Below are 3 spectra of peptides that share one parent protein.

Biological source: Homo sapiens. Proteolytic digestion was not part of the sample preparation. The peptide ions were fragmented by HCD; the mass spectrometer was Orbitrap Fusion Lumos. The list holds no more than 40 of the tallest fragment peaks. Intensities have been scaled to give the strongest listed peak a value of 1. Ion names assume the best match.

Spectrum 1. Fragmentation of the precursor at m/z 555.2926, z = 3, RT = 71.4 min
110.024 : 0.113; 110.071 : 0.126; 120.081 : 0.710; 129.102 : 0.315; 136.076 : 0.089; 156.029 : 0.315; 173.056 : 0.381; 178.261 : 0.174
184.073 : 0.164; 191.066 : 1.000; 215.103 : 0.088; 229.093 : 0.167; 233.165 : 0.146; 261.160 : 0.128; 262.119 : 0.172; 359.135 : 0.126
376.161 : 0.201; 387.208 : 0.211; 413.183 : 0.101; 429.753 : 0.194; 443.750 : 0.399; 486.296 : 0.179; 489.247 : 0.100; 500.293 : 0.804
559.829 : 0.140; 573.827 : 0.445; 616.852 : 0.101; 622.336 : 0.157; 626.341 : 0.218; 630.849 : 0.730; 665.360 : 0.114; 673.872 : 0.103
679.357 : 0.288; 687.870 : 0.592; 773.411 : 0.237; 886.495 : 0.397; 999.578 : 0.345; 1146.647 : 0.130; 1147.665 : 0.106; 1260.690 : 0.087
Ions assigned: 191.066 is y2; 626.341 is b5; 773.411 is b6; 387.208 is b6(2+); 886.495 is b7; 443.750 is b7(2+); 999.578 is b8; 500.293 is b8(2+); 1146.647 is b9; 573.827 is b9(2+); 1260.690 is b10; 630.849 is b10(2+); 687.870 is b11(2+); 173.056 is y2-H2O; 622.336 is b10-NH3(2+); 679.357 is b11-NH3(2+); 215.103 is int VD; 229.093 is int NN; 233.165 is int FI-CO; 261.160 is int FI; 262.119 is int NF; 376.161 is int FNN; 489.247 is int LFNN; 110.071 is imm. H; 120.081 is imm. F
ID: KVNFHFILFNNVDG (almost certain, 99%)

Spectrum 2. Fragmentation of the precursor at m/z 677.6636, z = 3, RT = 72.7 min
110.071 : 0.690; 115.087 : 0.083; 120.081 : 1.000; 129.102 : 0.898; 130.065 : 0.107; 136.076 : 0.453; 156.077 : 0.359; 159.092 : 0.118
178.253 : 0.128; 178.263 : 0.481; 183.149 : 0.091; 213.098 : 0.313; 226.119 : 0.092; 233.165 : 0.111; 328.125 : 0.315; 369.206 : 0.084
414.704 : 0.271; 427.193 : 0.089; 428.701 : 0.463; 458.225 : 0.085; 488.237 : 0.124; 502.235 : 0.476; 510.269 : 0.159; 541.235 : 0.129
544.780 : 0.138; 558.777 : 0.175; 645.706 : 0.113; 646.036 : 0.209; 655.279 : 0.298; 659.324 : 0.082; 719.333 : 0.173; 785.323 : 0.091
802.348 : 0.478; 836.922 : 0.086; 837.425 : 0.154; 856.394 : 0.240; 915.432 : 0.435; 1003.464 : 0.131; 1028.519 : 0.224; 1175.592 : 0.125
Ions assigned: 156.077 is y1; 213.098 is y2; 328.125 is y3; 427.193 is y4; 541.235 is y5; 655.279 is y6; 802.348 is y7; 915.432 is y8; 1028.519 is y9; 1175.592 is y10; 836.922 is y14(2+); 458.225 is b4; 719.333 is b6; 856.394 is b7; 428.701 is b7(2+); 1003.464 is b8; 502.235 is b8(2+); 558.777 is b9(2+); 785.323 is y7-NH3; 110.071 is imm. H; 120.081 is imm. F; 837.425 is y14(2+)+i
ID: DDKVNFHFILFNNVDGH (almost certain, 99%)

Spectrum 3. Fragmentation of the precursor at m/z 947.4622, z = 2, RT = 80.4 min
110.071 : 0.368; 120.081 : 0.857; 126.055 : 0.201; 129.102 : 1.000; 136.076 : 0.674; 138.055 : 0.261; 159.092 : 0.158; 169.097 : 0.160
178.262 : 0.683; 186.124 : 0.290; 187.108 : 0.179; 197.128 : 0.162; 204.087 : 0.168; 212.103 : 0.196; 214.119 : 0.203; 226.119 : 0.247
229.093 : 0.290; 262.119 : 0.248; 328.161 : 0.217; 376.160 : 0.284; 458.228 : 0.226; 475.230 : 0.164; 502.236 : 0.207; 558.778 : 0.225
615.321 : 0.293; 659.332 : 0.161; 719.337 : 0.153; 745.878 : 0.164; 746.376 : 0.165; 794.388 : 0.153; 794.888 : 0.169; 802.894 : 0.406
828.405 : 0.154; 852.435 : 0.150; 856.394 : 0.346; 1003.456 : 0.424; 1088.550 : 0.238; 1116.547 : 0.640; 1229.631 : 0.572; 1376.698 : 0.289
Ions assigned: 458.228 is b4; 719.337 is b6; 856.394 is b7; 1003.456 is b8; 502.236 is b8(2+); 1116.547 is b9; 558.778 is b9(2+); 1229.631 is b10; 615.321 is b10(2+); 1376.698 is b11; 745.878 is b12(2+); 802.894 is b13(2+); 852.435 is b14(2+); 794.388 is b13-NH3(2+); 828.405 is a7; 1088.550 is a9; 186.124 is int VN-CO; 214.119 is int VN; 229.093 is int NN; 262.119 is int NF; 328.161 is int NNV; 376.160 is int FNN; 475.230 is int FNNV; 110.071 is imm. H; 120.081 is imm. F; 746.376 is b12(2+)+i; 794.888 is b13-NH3(2+)+i
ID: DDKVNFHFILFNNVDG (almost certain, 99%)

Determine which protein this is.
Ubiquitin carboxyl-terminal hydrolase isozyme L1 (UCHL1, P09936).

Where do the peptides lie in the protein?
DDKVNFHFILFNNVDG (155-170), DDKVNFHFILFNNVDGH (155-171), KVNFHFILFNNVDG (157-170).

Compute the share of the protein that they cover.
covered=17; length=223 residues; coverage=8%